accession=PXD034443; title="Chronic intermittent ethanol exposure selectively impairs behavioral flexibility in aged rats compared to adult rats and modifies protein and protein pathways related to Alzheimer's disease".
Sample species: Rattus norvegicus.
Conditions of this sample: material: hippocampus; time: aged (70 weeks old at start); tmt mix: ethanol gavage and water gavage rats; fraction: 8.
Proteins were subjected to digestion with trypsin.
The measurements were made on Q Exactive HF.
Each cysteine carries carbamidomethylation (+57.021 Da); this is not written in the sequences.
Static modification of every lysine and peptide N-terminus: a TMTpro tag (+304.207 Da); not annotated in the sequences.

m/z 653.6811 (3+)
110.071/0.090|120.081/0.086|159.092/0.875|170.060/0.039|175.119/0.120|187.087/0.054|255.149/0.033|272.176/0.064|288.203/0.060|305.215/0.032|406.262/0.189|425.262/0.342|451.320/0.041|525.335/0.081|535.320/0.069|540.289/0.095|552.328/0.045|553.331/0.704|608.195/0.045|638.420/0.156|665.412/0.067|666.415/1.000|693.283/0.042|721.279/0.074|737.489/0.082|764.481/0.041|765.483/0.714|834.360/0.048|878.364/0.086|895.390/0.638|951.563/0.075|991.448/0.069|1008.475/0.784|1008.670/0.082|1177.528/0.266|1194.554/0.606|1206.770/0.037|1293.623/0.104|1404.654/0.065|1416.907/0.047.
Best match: TFLVWIN(-nh3)EEDHLR - 70%
Precursor neutral mass: 1958.021 Da
Labelled peaks: [(175.119, "y1"), (288.203, "y2"), (425.262, "y3"), (540.289, "y4"), (895.390, "y7"), (1008.475, "y8"), (1194.554, "y9"), (1293.623, "y10"), (406.262, "b1"), (553.331, "b2"), (666.415, "b3"), (765.483, "b4"), (951.563, "b5"), (878.364, "y7-NH3"), (991.448, "y8-NH3"), (1177.528, "y9-NH3"), (535.320, "b2-H2O"), (525.335, "a2"), (638.420, "a3"), (737.489, "a4"), (110.071, "immonium H"), (120.081, "immonium F"), (159.092, "immonium W"), (305.215, "tag ion")]